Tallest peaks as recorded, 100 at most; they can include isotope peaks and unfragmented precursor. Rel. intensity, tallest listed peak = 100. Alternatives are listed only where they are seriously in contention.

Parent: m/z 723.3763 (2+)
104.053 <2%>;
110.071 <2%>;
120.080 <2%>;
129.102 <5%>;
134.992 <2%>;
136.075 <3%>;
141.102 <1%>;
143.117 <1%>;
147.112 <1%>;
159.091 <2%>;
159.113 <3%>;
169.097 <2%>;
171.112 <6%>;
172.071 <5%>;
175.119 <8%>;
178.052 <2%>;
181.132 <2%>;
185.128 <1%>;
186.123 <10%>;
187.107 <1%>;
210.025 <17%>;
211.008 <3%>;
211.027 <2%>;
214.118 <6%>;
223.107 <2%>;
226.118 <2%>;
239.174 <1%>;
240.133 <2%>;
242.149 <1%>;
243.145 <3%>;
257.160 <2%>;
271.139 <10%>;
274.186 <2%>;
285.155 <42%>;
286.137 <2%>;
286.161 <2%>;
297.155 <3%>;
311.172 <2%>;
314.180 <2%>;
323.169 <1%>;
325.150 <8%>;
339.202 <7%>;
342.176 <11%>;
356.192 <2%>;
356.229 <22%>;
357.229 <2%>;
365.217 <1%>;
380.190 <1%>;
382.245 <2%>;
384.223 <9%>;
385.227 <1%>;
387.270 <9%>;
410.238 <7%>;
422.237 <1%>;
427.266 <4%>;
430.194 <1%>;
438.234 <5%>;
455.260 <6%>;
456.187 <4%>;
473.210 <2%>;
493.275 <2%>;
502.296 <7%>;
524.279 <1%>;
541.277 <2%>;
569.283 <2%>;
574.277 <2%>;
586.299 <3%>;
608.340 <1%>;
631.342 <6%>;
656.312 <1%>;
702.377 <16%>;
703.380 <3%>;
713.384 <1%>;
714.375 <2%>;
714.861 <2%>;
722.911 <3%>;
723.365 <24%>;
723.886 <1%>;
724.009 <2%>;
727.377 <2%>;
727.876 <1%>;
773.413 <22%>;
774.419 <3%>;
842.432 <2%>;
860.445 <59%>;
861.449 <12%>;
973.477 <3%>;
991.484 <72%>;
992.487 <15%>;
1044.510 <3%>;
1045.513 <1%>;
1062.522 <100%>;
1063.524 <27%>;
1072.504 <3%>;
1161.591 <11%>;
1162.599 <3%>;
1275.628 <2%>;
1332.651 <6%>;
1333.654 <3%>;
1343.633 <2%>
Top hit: IGNVAMSAAEDLVR
P(correct): 99%
Mods: none | Molecular formula: C60H104N18O21S | Theoretical neutral mass: 1444.7344 Da | Precursor mass error: +2.5 ppm | Intensity explained: 77% | Cleavages seen: 13 of 13 | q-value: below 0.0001 | From protein: UDP-glucuronosyltransferase (Ugt49B1, Q9W2J4) | Residues: 208-221 | Organism: Drosophila melanogaster | Observed mass: 1444.738 Da | Stretches of unproven order: none
Fragment ions: {"175.12": "y1", "274.19": "y2", "387.27": "y3", "502.30": "y4", "631.34": "y5", "702.38": "y6", "773.41": "y7", "860.45": "y8", "991.48": "y9", "1062.52": "y10", "1161.59": "y11", "1275.63": "y12", "1332.65": "y13", "171.11": "b2", "285.16": "b3", "384.22": "b4", "455.26": "b5", "586.30": "b6", "842.43": "y8-H2O", "973.48": "y9-H2O", "1044.51": "y10-H2O", "438.23": "b5-NH3", "656.31": "b7-NH3", "143.12": "a2", "257.16": "a3", "356.23": "a4", "427.27": "a5", "714.86": "precursor-NH3++", "172.07": "internal-GN", "186.12": "internal-NV-CO", "214.12": "internal-NV", "271.14": "internal-GNV", "342.18": "internal-GNVA", "104.05": "immonium M", "286.16": "b3 iso1", "357.23": "a4 iso1", "385.23": "b4 iso1", "703.38": "y6 iso1", "774.42": "y7 iso1", "861.45": "y8 iso1", "992.49": "y9 iso1", "1045.51": "y10-H2O iso1", "1063.52": "y10 iso1", "1162.60": "y11 iso1", "1333.65": "y13 iso1"}

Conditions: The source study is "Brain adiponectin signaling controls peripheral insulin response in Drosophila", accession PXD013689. The sample analysed here came from Drosophila melanogaster. Conditions of this sample: material: whole larvae lysate; extract: anti-Myc immunoprecipitation. Digest: trypsin. Measured on Q Exactive.